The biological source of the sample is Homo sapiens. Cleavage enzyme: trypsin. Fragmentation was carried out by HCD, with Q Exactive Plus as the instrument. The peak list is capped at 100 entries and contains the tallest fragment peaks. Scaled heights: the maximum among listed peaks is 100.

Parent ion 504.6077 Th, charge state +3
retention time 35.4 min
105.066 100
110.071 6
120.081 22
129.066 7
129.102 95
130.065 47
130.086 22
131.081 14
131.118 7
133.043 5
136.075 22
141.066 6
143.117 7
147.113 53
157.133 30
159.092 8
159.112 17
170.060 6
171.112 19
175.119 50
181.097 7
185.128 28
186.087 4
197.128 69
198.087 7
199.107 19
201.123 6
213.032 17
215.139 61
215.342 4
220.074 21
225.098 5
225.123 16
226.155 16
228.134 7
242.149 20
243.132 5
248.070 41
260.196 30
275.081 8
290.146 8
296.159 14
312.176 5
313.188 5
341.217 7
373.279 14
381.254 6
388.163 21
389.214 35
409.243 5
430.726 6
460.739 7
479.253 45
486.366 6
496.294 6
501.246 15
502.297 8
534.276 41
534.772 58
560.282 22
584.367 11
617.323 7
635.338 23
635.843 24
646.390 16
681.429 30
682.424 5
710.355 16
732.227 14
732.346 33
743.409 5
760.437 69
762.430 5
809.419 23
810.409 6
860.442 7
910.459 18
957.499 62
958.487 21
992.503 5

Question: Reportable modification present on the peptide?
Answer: The answer is no.

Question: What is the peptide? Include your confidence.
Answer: ELALQPKDDIVDR - secure

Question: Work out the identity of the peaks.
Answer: {"y(1)": 175.119, "y(2)": 290.146, "y(3)": 389.214, "y(4)": 502.297, "y(5)": 617.323, "y(6)": 732.346, "y(7)": 860.442, "y(7)++": 430.726, "y(8)": 957.499, "y(8)++": 479.253, "y(11)++": 635.338, "b(2)": 243.132, "y(9)-H2O++": 534.276, "y(9)-NH3++": 534.772, "b(2)-H2O": 225.123, "b(3)-H2O": 296.159, "b(4)-H2O": 409.243, "b(9)-H2O": 992.503, "a(2)": 215.139, "int. ALQ": 313.188, "y(11)++ iso1": 635.843}